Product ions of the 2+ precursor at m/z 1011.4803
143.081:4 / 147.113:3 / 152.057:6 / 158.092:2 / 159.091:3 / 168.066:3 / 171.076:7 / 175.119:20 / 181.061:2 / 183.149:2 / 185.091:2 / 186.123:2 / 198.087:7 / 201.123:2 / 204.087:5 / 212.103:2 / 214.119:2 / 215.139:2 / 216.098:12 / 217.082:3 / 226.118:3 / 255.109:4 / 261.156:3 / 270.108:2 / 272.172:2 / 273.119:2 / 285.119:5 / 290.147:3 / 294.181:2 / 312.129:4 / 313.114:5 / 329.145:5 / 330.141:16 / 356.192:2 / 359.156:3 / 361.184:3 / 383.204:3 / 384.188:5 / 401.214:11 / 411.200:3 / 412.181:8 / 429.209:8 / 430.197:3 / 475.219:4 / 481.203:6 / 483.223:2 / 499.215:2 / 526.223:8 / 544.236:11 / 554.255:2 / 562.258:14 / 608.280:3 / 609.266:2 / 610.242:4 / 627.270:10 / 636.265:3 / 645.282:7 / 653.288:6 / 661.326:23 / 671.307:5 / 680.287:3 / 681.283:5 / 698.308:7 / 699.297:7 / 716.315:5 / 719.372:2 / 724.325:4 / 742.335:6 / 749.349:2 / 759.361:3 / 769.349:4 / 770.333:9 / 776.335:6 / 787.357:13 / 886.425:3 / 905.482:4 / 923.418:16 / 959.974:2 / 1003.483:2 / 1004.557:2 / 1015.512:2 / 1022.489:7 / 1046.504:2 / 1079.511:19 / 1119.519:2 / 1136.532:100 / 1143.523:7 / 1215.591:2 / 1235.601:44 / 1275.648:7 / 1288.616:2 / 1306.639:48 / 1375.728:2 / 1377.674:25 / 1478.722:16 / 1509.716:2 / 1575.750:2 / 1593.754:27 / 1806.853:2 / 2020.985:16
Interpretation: no peptide assigned

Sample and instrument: Sample origin: Mus musculus. Sample conditions: strain: NOD; material: pancreatic islets. The digestion used trypsin. Instrument of acquisition: timsTOF. Multiply charged fragments may be listed at their singly charged m/z, since the data were charge-deconvoluted.